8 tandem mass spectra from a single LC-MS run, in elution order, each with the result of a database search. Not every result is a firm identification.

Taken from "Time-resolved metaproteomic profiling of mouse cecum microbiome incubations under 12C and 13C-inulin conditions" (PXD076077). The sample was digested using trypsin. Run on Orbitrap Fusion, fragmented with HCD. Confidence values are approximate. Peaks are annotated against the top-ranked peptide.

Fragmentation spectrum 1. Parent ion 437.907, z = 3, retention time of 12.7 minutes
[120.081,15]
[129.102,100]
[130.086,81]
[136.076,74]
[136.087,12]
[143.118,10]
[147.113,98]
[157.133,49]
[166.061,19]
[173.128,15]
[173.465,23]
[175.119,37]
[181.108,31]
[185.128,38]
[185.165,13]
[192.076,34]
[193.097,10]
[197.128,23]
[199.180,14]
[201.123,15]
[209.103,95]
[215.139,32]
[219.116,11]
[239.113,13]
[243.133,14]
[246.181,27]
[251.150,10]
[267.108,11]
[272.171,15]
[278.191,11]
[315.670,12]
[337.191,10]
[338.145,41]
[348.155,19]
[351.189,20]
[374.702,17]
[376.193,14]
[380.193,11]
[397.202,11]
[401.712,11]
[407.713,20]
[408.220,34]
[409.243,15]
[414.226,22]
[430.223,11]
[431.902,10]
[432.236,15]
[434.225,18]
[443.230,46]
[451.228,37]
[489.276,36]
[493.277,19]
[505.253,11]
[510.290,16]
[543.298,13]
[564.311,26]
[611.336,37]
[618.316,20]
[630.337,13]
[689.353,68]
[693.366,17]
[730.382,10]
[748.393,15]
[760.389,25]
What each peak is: y1 +K = 147.11; y2 +V = 246.18; y3 +Y = 409.24; y4 +T = 510.29; y5 +T = 611.34; y6 +H = 748.39; y6++ = 374.70; y10+++ = 414.23; b2 +AH = 209.10; b4 +E[Methyl]V = 451.23; b5 +L = 564.31; b6++ +H = 351.19; b7++ +T = 401.71; y1-H2O = 129.10; y1-NH3 = 130.09; y6-H2O = 730.38; y9-H2O++ = 543.30; b8-H2O++ = 443.23; a2 = 181.11; prec-H2O+++ = 431.90; E[Methyl]V-CO internal = 215.14; HT internal = 239.11; E[Methyl]V internal = 243.13; LH internal = 251.15; HE[Methyl]V internal = 380.19; HE[Methyl]VL internal = 493.28; imm Y = 136.08
First choice: AHE[Methyl]VLHTTYVK
Conf.: very weak, 25%

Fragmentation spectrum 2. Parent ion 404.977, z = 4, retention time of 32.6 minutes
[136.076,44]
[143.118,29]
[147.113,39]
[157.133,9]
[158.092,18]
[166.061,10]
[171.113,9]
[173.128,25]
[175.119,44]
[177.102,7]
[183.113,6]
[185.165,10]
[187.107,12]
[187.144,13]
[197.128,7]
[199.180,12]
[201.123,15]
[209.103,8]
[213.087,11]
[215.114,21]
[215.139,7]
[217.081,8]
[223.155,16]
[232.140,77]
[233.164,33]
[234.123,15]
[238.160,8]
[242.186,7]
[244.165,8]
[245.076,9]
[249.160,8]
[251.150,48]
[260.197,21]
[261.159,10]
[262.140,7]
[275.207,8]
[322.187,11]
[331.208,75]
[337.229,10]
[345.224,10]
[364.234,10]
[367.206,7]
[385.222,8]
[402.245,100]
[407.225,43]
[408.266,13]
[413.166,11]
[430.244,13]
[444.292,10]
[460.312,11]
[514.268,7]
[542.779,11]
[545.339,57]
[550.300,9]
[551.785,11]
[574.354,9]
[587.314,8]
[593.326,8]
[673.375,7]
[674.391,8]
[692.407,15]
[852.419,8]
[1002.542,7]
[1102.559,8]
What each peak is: y1 +R = 175.12; y2 +G = 232.14; y3 +V = 331.21; y4 +A = 402.25; b2 +LH = 251.15; b3 +L = 364.23; b6 +AHT = 673.38; b11 = 1102.56; b11++ = 551.79; y1-NH3 = 158.09; y2-NH3 = 215.11; y4-NH3 = 385.22; b10-H2O++ = 514.27; b11-H2O++ = 542.78; a2 = 223.16; GL-CO internal = 143.12; GL internal = 171.11; TL-CO internal = 187.14; TL-H2O internal = 197.13; AH internal = 209.10; TL internal = 215.14; HLA internal = 322.19
First choice: LHLAHTLN[Deamidated]GSGLAVGR
Conf.: strong, 90%
Order taken from the database: L1-H2, A4-T6, L7-G11

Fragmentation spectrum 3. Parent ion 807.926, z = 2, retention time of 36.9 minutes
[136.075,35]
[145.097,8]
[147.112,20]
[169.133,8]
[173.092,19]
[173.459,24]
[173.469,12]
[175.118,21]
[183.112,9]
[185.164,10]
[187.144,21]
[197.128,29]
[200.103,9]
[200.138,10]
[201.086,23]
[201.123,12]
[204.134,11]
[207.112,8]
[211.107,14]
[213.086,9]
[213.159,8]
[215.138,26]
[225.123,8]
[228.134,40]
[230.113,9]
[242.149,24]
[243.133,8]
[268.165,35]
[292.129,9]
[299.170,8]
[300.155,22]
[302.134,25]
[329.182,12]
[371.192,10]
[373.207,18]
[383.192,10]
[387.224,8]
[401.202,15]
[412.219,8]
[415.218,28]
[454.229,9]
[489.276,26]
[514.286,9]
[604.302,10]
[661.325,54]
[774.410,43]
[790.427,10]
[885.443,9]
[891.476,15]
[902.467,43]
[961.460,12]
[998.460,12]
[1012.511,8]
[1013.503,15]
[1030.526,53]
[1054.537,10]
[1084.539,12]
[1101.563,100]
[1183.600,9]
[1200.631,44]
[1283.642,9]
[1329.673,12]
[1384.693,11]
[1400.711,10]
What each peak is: y1 +K = 147.11; y7 = 790.43; y8 +T = 891.48; y9 +Y = 1054.54; y11 +TQ = 1283.64; y12 +T = 1384.69; b2 +VQ = 228.13; b3 +T = 329.18; b2-NH3 = 211.11; b4-H2O = 412.22; a2 = 200.14; imm Y = 136.08
First choice: VQTTQYTSSLENIK picked at isotope +3
Conf.: moderate, 70%

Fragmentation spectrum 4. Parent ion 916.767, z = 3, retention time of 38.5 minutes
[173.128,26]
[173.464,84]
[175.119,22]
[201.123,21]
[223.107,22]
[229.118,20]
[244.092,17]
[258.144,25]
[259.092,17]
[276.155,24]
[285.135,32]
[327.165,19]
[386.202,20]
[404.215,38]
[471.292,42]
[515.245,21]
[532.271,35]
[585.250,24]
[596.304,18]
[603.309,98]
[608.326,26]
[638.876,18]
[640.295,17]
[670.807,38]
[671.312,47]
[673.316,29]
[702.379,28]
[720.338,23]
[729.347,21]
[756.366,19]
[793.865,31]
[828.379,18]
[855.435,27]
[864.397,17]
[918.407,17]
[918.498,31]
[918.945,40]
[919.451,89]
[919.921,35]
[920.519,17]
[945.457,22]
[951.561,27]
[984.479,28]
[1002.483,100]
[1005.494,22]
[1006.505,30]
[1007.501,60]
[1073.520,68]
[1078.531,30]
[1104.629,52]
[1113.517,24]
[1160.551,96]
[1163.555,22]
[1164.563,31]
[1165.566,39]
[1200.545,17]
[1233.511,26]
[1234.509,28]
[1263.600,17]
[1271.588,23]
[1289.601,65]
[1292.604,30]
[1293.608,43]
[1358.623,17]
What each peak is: y2 +EK = 276.16; y3 +Q = 404.22; y4 +Q = 532.27; y5 +A = 603.31; y6 +V = 702.38; y8 +DQ = 945.46; y9 +G = 1002.48; y10 +A = 1073.52; y11 +S = 1160.55; y12 +E = 1289.60; b2 +HF = 285.14; b6 = 756.37; b7 +V = 855.44; b8 +E = 984.48; b9 +E = 1113.52; b10 +S = 1200.55; b12 +GT = 1358.62; b13++ +V = 729.35; b14++ +E = 793.87; y2-H2O = 258.14; y3-H2O = 386.20; y4-NH3 = 515.25; y12-H2O = 1271.59; b12-H2O++ = 670.81; b13-H2O++ = 720.34; b15-H2O++ = 828.38; b16-NH3++ = 864.40; TV-CO internal = 173.13; TV internal = 201.12; VE internal = 229.12; DQ internal = 244.09; EE internal = 259.09; b12-H2O++ 13C = 671.31
First choice: HFKEDVVEESGTVESAGDQVAQQEK picked at isotope +2
Conf.: very strong, 99%
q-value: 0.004
Order taken from the database: H1-F2, K3-V6, G11-T12, D18-Q19, E24-K25

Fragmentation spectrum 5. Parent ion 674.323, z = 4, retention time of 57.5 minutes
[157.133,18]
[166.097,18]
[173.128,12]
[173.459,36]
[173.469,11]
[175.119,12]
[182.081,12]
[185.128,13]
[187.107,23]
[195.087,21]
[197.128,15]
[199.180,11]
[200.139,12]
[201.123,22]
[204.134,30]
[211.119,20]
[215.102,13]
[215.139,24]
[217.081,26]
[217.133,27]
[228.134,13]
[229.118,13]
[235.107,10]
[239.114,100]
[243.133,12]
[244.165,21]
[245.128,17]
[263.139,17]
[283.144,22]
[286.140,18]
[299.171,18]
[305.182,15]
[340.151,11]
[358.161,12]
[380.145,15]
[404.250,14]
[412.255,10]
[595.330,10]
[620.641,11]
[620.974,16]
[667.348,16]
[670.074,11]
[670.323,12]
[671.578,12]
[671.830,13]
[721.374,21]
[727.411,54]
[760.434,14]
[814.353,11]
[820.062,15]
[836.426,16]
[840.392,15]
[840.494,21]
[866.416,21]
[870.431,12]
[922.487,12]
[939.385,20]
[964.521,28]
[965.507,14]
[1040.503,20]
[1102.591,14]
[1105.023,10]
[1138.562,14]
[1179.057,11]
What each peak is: y2 +GK = 204.13; y3 +T = 305.18; y4 +V = 404.25; y7 +TTD = 721.37; y15+++ = 620.64; y18++ +FSD = 1105.02; b2 +HT = 239.11; y2-NH3 = 187.11; b7-H2O = 814.35; a2 = 211.12; y15+++ 13C = 620.97
First choice: HTPFFSDYRPQFYFHTTDVTGK picked at isotope +3
Conf.: strong, 90%
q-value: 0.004
Order taken from the database: H1-T2, P3-F4, F5-D7, Y8-H15, T16-D18, G21-K22

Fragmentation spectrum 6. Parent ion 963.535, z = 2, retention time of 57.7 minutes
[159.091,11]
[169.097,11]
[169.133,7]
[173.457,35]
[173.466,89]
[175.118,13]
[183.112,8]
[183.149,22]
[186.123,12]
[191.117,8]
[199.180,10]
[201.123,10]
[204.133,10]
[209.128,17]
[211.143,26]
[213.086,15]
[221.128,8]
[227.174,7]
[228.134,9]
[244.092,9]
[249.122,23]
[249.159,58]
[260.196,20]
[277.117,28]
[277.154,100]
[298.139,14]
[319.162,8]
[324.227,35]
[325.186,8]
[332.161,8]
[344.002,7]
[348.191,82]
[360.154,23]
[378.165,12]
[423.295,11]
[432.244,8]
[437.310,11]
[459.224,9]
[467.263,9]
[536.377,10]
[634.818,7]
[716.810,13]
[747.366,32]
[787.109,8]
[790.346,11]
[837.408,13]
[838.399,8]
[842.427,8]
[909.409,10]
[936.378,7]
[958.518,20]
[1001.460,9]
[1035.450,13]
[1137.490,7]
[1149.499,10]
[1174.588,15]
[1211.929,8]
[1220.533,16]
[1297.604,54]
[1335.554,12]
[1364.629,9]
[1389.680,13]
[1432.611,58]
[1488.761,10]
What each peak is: y2 +GK = 204.13; y3 +D = 319.16; y10 = 958.52; y12 +TD = 1174.59; y14 +NT = 1389.68; y15 +V = 1488.76; b2 +LP = 211.14; b3 +I = 324.23; b4 +I = 437.31; b5 +V = 536.38; y2-H2O = 186.12; a2 = 183.15
First choice: LPIIVNTTDPAATVTVDGK picked at isotope +1
Conf.: strong, 90%
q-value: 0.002
Order taken from the database: L1-P2, N6-T7, T8-D9, P10-V16, G18-K19

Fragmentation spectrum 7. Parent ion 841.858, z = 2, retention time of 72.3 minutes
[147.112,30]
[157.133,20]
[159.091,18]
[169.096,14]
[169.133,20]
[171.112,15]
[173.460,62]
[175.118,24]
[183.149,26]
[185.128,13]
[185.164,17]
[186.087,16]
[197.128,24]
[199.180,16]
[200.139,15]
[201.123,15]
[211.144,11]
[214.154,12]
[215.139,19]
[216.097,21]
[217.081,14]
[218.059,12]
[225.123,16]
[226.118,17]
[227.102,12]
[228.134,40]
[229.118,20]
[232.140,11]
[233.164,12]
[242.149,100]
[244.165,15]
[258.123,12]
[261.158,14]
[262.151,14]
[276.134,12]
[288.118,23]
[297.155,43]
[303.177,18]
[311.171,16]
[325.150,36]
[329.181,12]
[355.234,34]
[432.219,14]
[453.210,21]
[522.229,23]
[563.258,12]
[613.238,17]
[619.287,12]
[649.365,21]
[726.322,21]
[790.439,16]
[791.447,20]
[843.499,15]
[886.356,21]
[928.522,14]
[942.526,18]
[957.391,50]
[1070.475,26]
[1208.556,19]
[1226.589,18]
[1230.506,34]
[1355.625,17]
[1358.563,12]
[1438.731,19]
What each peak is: y1 +R = 175.12; y2 +G = 232.14; y3 +A = 303.18; y4 +E = 432.22; y5 +M = 563.26; y7 +C[Carbamidomethyl]Y = 886.36; y9 +LA = 1070.48; y10 +C[Carbamidomethyl] = 1230.51; y11 +Q = 1358.56; b4 = 325.15; b5 +Q = 453.21; b6 +C[Carbamidomethyl] = 613.24; b7 +L = 726.32; b9 +AC[Carbamidomethyl] = 957.39; a4 = 297.16
First choice: AN[Ammonia-loss]GVQC[Carbamidomethyl]LAC[Carbamidomethyl]YMEAGR
Conf.: very weak, 35%

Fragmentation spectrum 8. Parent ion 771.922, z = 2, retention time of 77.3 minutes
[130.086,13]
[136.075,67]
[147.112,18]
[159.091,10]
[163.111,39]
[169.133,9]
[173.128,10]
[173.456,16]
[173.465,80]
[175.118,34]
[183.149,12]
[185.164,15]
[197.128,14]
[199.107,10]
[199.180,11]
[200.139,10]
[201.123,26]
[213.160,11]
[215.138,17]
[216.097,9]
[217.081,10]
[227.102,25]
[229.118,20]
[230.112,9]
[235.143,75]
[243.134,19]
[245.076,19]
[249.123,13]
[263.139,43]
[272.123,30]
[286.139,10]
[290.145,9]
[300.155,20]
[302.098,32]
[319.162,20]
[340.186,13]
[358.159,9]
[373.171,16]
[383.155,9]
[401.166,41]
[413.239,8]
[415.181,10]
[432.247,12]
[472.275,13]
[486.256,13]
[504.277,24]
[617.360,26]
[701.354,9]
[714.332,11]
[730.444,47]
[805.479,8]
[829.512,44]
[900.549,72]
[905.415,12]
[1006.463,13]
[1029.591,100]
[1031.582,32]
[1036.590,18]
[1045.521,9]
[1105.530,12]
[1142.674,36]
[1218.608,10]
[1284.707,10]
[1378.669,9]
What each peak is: y1 +R = 175.12; y2 +D = 290.15; y4 +TL = 504.28; y5 +L = 617.36; y6 +I = 730.44; y7 +V = 829.51; y8 +A = 900.55; y9 +E = 1029.59; y10 +I = 1142.67; b3 +VGD = 272.12; b4 +E = 401.17; b7 +IEA = 714.33; b4-H2O = 383.16; a4 = 373.17; EAV internal = 300.16; GDE internal = 302.10; DEI internal = 358.16; IEAV internal = 413.24; GDEI internal = 415.18
First choice: VGDEIEAVILTLDR
Conf.: very strong, 99%
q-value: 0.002
Order taken from the database: V1-D3, T11-L12